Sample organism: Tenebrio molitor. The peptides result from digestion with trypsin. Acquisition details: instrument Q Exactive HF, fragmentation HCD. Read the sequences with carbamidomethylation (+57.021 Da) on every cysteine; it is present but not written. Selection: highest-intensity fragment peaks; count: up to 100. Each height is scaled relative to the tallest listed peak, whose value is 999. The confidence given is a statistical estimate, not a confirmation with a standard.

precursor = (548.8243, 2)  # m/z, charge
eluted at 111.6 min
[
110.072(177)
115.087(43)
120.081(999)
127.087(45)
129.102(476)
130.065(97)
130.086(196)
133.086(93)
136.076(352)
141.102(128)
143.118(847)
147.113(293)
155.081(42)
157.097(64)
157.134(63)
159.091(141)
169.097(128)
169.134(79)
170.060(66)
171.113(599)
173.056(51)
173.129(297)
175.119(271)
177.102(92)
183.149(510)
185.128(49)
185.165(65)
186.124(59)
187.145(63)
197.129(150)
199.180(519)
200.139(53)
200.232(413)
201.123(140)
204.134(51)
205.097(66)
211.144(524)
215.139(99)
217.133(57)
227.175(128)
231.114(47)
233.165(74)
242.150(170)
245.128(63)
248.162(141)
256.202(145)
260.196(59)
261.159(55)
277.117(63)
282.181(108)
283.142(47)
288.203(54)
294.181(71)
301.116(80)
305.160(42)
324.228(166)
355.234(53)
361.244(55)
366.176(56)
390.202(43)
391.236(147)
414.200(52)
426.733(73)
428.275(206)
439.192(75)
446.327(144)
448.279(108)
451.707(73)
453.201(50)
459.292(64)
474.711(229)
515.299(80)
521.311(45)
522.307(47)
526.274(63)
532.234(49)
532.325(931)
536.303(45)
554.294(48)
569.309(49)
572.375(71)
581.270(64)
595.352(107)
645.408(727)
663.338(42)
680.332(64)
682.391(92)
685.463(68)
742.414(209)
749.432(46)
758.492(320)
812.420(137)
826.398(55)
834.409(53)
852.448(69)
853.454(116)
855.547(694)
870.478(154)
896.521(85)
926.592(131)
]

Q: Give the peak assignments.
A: 147.113 y1; 248.162 y2; 361.244 y3; 448.279 y4; 595.352 y5; 742.414 y6; 870.478 y7; 227.175 b2; 355.234 b3; 129.102 y1-18; 130.086 y1-17; 852.448 y7-18; 853.454 y7-17; 426.733 y7-18(2+); 199.180 a2; 120.081 immonium F

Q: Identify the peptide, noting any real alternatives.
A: LLQFFSLTK
Confidence: 0.99
Runners-up: nothing close
Likely co-fragmented peptide: GIAPILPIFR (2+, m/z 548.85): 171.113 b2; 175.119 y1; 242.150 b3; 532.325 y4; 645.408 y5; 758.492 y6; 855.547 y7